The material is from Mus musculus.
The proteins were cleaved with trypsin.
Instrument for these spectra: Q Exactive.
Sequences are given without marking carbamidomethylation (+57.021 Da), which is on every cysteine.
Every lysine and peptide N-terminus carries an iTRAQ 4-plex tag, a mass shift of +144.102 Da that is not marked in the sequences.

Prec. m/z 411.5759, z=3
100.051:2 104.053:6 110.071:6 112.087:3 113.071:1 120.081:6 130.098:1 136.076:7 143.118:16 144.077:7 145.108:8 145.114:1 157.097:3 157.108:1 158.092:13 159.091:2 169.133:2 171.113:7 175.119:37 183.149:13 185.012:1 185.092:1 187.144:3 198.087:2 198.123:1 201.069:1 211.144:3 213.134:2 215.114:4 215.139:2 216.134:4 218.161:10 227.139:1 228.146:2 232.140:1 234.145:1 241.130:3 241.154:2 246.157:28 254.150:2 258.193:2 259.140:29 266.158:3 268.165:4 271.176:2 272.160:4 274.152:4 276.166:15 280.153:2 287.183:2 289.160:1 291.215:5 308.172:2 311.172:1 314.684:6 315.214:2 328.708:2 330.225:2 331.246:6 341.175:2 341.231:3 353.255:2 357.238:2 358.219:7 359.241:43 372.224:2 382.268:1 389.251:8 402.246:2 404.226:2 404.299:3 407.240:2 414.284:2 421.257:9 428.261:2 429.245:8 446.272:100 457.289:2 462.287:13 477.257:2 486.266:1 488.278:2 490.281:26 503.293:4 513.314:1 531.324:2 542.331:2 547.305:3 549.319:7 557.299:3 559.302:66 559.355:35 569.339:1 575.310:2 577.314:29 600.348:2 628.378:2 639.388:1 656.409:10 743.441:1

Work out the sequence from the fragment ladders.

The precursor m/z of 411.5759 at charge 3+ translates to a neutral mass of 1231.706 Da.

y series | from C-terminus | start H2O + H+ (19.018):
y1 175.119: +156.101 = R
y2 276.166: +101.047 = T
y3 389.251: +113.085 = L/I
y4 446.272: +57.021 = G
y5 559.355: +113.083 = L/I
y6 656.409: +97.054 = P
y7 743.441: +87.032 = S
Step from the final y ion to the whole peptide (MH+): 489.27 = a stretch of undetermined residues

For the b series, read from the N-terminus and start from a proton (1.007):
b1 246.157: +245.150 = T with the terminal +144.10
b2 359.241: +113.084 = L/I
b3 490.281: +131.040 = M
b4 577.314: +87.033 = S

For the matched peptide, TLMSPLGITR, the calculated mass is 1231.708 Da. The steps do not tell L from I, so the letters chosen there are not shown by the ladders.

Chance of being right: 99%
Peak labels: 175.119 [y1], 276.166 [y2], 389.251 [y3], 446.272 [y4], 559.355 [y5], 656.409 [y6], 328.708 [y6++], 743.441 [y7], 372.224 [y7++], 246.157 [b1], 359.241 [b2], 490.281 [b3], 577.314 [b4], 157.108 [y1-H2O], 158.092 [y1-NH3], 259.140 [y2-NH3], 428.261 [y4-H2O], 429.245 [y4-NH3], 542.331 [y5-NH3], 271.176 [y5-H2O++], 639.388 [y6-NH3], 341.231 [b2-H2O], 559.302 [b4-H2O], 218.161 [a1], 331.246 [a2], 462.287 [a3], 549.319 [a4], 143.118 [LG-CO internal], 157.097 [SP-CO internal], 171.113 [LG internal], 183.149 [PL-CO internal], 185.092 [SP internal], 187.144 [IT-CO internal], 211.144 [PL internal], 215.139 [IT internal], 254.150 [GIT-H2O internal], 268.165 [PLG internal], 272.160 [GIT internal], 104.053 [immonium M], 112.087 [immonium R-NH3], 145.108 [tag ion]